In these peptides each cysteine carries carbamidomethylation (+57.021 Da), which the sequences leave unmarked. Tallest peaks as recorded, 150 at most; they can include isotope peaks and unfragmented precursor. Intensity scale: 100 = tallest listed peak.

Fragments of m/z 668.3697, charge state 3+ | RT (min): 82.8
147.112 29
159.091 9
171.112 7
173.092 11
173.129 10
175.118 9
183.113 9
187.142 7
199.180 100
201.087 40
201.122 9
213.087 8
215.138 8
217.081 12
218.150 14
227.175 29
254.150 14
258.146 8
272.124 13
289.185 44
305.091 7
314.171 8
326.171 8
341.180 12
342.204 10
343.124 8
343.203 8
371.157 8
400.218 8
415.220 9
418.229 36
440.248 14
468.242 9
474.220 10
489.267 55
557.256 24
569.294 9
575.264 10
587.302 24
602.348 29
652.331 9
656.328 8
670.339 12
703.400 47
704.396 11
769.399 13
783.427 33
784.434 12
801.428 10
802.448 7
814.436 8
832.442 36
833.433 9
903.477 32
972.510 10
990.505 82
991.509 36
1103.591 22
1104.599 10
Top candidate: none found
Neutral mass: 2002.087 Da

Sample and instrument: The sample was taken from Hyphomicrobium sp. MC8b. Cell pellets lysed in LDS buffer with bead beating; short SDS-PAGE, single gel band in-gel trypsin digestion; nanoLC C18 90-min gradient on Q Exactive HF, Top20 data-dependent HCD, label-free quantification. Conditions of this sample: strain: MC8b; material: cells; medium: mineral minimal medium; time: exponential phase; genome: PRJEB40967. Enzyme: trypsin. The instrument in this experiment was Q Exactive HF.